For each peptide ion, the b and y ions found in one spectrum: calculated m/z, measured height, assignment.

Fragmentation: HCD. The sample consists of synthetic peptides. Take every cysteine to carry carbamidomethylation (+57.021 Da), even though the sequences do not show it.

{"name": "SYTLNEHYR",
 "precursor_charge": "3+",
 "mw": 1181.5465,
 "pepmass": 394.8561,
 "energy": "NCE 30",
 "ms2": [[175.1190, 45, "y1"], [238.1242, 6, "y3++"], [251.1026, 9, "b2"], [338.1823, 29, "y2"], [359.6670, 22, "y5++"], [416.2090, 20, "y6++"], [466.7329, 19, "y7++"], [475.2412, 32, "y3"], [604.2838, 26, "y4"], [718.3267, 100, "y5"], [831.4108, 15, "y6"], [932.4584, 2, "y7"]]}

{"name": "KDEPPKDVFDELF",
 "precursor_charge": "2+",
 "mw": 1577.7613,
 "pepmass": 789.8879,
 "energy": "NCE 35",
 "ms2": [[166.0863, 100, "y1"], [244.1292, 43, "b2"], [279.1703, 67, "y2"], [373.1718, 97, "b3"], [405.7032, 15, "b7++"], [455.2375, 10, "b8++"], [470.2245, 23, "b4"], [528.7717, 12, "b9++"], [567.2773, 17, "b5"], [586.2852, 40, "b10++"], [650.8064, 22, "b11++"], [695.3723, 16, "b6"], [707.3484, 10, "b12++"], [810.3992, 25, "b7"], [909.4677, 22, "b8"], [1056.5360, 16, "b9"], [1109.5514, 4, "y9"], [1171.5630, 15, "b10"], [1206.6041, 14, "y10"], [1300.6056, 22, "b11"], [1413.6897, 4, "b12"]]}

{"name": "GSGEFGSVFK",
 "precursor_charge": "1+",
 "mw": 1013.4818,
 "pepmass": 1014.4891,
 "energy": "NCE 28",
 "ms2": [[147.1128, 9, "y1"], [294.1812, 42, "y2"], [331.1248, 14, "b4"], [393.2496, 53, "y3"], [478.1932, 33, "b5"], [480.2816, 45, "y4"], [535.2147, 21, "b6"], [537.3031, 91, "y5"], [622.2467, 35, "b7"], [684.3715, 100, "y6"], [721.3151, 59, "b8"], [813.4141, 12, "y7"], [868.3835, 28, "b9"], [870.4356, 35, "y8"]]}

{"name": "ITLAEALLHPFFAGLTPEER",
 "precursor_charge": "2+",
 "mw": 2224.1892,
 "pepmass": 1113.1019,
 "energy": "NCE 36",
 "ms2": [[175.1190, 17, "y1"], [215.1390, 14, "b2"], [304.1616, 18, "y2"], [328.2231, 6, "b3"], [399.2602, 9, "b4"], [433.2041, 1, "y3"], [528.3028, 7, "b5"], [530.2569, 17, "y4"], [599.3399, 29, "b6"], [631.3046, 6, "y5"], [632.3220, 2, "y11++"], [700.8515, 2, "y12++"], [712.4240, 11, "b7"], [744.3887, 2, "y6"], [757.3936, 1, "y13++"], [801.4101, 11, "y7"], [825.5081, 2, "b8"], [872.4472, 10, "y8"], [962.5670, 4, "b9"], [1019.5156, 10, "y9"], [1166.5841, 10, "y10"], [1263.6368, 100, "y11"], [1400.6957, 29, "y12"], [1513.7798, 11, "y13"], [1626.8639, 5, "y14"], [1697.9010, 4, "y15"], [1826.9436, 2, "y16"], [1897.9807, 2, "y17"]]}

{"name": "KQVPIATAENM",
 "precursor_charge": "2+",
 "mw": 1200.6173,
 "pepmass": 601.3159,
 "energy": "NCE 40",
 "ms2": [[150.0583, 63, "y1"], [257.1608, 20, "b2"], [264.1013, 64, "y2"], [319.2052, 3, "b6++"], [356.2292, 100, "b3"], [369.7291, 5, "b7++"], [453.2820, 20, "b4"], [566.3661, 38, "b5"], [637.4032, 37, "b6"], [738.4509, 20, "b7"], [809.4880, 15, "b8"], [938.5306, 9, "b9"]]}

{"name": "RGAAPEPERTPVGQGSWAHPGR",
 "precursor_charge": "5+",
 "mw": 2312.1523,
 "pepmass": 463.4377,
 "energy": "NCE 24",
 "ms2": [[175.1190, 2, "y1"], [227.1321, 15, "b5++"], [233.6297, 5, "y4++"], [269.1483, 4, "y5++"], [285.1670, 4, "b3"], [291.6534, 6, "b6++"], [329.1932, 19, "y3"], [356.2041, 100, "b4"], [362.1879, 3, "y6++"], [434.2146, 23, "y8++"], [440.2336, 7, "b13+++"], [466.2521, 14, "y4"], [526.7546, 15, "y10++"], [533.2755, 9, "b10++"], [537.2892, 11, "y5"], [576.2889, 3, "y11++"], [577.9606, 98, "y16+++"], [582.2994, 23, "b6"], [631.3360, 7, "b12++"], [659.8467, 5, "b13++"], [723.3685, 5, "y6"], [867.4220, 4, "y8"]]}

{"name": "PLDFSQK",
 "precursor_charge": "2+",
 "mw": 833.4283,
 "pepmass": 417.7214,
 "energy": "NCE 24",
 "ms2": [[147.1128, 32, "y1"], [211.1441, 29, "b2"], [275.1714, 4, "y2"], [326.1711, 14, "b3"], [362.2034, 8, "y3"], [473.2395, 8, "b4"], [509.2718, 13, "y4"], [560.2715, 4, "b5"], [624.2988, 100, "y5"], [737.3828, 62, "y6"]]}

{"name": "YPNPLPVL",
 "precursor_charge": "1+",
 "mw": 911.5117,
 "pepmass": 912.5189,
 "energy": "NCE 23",
 "ms2": [[261.1234, 3, "b2"], [328.2231, 18, "y3"], [375.1663, 7, "b3"], [441.3072, 1, "y4"], [472.2191, 4, "b4"], [538.3599, 28, "y5"], [585.3031, 100, "b5"], [652.4028, 10, "y6"], [682.3559, 2, "b6"], [749.4556, 4, "y7"], [781.4243, 19, "b7"]]}

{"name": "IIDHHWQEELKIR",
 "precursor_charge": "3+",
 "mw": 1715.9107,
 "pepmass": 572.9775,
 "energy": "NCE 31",
 "ms2": [[175.1190, 20, "y1"], [227.1754, 21, "b2"], [265.1947, 4, "y4++"], [288.2030, 4, "y2"], [342.2024, 4, "b3"], [416.2980, 12, "y3"], [465.7327, 8, "b7++"], [479.2613, 4, "b4"], [529.3820, 14, "y4"], [530.2540, 6, "b8++"], [551.3062, 7, "y8++"], [594.7753, 7, "b9++"], [616.3202, 7, "b5"], [619.8356, 51, "y9++"], [658.4246, 18, "y5"], [688.3651, 59, "y10++"], [745.8786, 100, "y11++"], [787.4672, 23, "y6"], [802.4206, 48, "y12++"], [915.5258, 16, "y7"], [1101.6051, 22, "y8"], [1238.6641, 4, "y9"]]}

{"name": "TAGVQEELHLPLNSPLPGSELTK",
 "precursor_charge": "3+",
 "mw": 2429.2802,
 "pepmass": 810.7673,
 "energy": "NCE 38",
 "ms2": [[147.1128, 16, "y1"], [173.0921, 38, "b2"], [230.1135, 54, "b3"], [248.1605, 11, "y2"], [329.1819, 9, "b4"], [361.2445, 10, "y3"], [366.2003, 10, "y7++"], [457.2405, 4, "b5"], [483.2380, 4, "b9++"], [577.3192, 7, "y5"], [634.3406, 7, "y6"], [715.3257, 5, "b7"], [731.3934, 100, "y7"], [844.4775, 7, "y8"], [941.5302, 21, "y9"], [965.4687, 11, "b9"], [1028.5623, 7, "y10"], [1078.5527, 9, "b10"], [1142.5946, 5, "b22++"], [1142.6052, 5, "y11"], [1352.7421, 19, "y13"]]}

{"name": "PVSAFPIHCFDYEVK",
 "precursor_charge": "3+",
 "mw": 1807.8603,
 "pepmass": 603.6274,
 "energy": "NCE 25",
 "ms2": [[147.1128, 4, "y1"], [197.1284, 18, "b2"], [246.1812, 9, "y2"], [284.1605, 3, "b3"], [355.1976, 2, "b4"], [375.2238, 1, "y3"], [425.2345, 2, "b8++"], [502.2660, 4, "b5"], [505.2498, 1, "b9++"], [538.2871, 4, "y4"], [549.2397, 8, "y8++"], [599.3188, 1, "b6"], [636.2975, 3, "b11++"], [654.3081, 21, "y10++"], [712.4028, 2, "b7"], [717.8292, 1, "b12++"], [727.8423, 11, "y11++"], [763.3608, 5, "y12++"], [782.3505, 6, "b13++"], [800.3825, 3, "y6"], [806.8768, 100, "y13++"], [856.4111, 21, "y14++"], [960.4131, 7, "y7"], [1097.4720, 4, "y8"], [1210.5562, 1, "y9"], [1307.6089, 4, "y10"]]}

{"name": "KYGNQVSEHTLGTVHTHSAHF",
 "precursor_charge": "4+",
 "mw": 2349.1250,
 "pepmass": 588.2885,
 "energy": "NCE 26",
 "ms2": [[166.0863, 73, "y1"], [292.1656, 9, "b2"], [299.6403, 6, "y5++"], [303.1452, 16, "y2"], [350.1641, 17, "y6++"], [418.6935, 15, "y7++"], [482.2408, 17, "y13+++"], [522.2489, 24, "b9++"], [547.2623, 76, "y10++"], [551.2778, 20, "b15+++"], [572.7727, 30, "b10++"], [584.9603, 18, "b16+++"], [598.2732, 20, "y5"], [603.8044, 25, "y11++"], [630.6466, 15, "b17+++"], [654.3282, 51, "y12++"], [667.9890, 17, "y18+++"], [683.3363, 16, "b19+++"], [686.9962, 42, "y19+++"], [699.3209, 26, "y6"], [708.3493, 16, "b13++"], [722.8577, 18, "y13++"], [729.0226, 30, "b20+++"], [741.3506, 100, "y20+++"], [757.8835, 14, "b14++"], [830.8950, 20, "y15++"]]}

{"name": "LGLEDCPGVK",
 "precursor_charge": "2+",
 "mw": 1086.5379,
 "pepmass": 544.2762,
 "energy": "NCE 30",
 "ms2": [[147.1128, 79, "y1"], [171.1128, 56, "b2"], [246.1812, 8, "y2"], [284.1969, 24, "b3"], [400.2554, 18, "y4"], [413.2395, 15, "b4"], [459.2235, 69, "y8++"], [487.7342, 10, "y9++"], [528.2664, 11, "b5"], [560.2861, 35, "y5"], [675.3130, 76, "y6"], [804.3557, 98, "y7"], [917.4397, 45, "y8"], [941.4397, 15, "b9"], [974.4612, 100, "y9"]]}